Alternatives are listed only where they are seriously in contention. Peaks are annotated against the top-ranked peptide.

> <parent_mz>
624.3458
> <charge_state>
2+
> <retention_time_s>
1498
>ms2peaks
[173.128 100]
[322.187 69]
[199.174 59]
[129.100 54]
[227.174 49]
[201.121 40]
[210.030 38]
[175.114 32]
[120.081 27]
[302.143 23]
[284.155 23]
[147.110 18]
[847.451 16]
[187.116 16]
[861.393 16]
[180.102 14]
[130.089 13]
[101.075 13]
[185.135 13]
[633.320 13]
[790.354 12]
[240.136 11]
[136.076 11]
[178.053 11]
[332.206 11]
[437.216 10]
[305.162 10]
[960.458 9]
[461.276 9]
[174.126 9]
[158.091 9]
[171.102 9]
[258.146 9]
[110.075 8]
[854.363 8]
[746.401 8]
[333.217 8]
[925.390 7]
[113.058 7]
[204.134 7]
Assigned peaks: 147.110 (y1) | 173.128 (a2) | 201.121 (b2) | 204.134 (y2) | 284.155 (b3-H2O) | 461.276 (y4) | 633.320 (y6) | 746.401 (y7) | 847.451 (y8)
Sequence: TVTVTLGDEKGK
Assignment confidence: firm
Could also be: none
Monoisotopic mass: 1246.6769 Da
Error: +0.1 ppm
Residues the ladder does not order: T1-V2, T3-V4, G7-D8, E9-K10

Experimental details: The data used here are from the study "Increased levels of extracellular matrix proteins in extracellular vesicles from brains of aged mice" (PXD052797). The material is from Mus musculus. The study asks how aging changes the amount and protein cargo of extracellular vesicles in the mouse brain. EV fractions were isolated from hemibrains of 4-, 12- and 22-month-old mice (6 per age, both sexes) and profiled by label-free proteomics. Sample details: strain: C57BL/6J; material: brain extracellular vesicles. Protease for the digest: trypsin. Recorded on Q Exactive HF.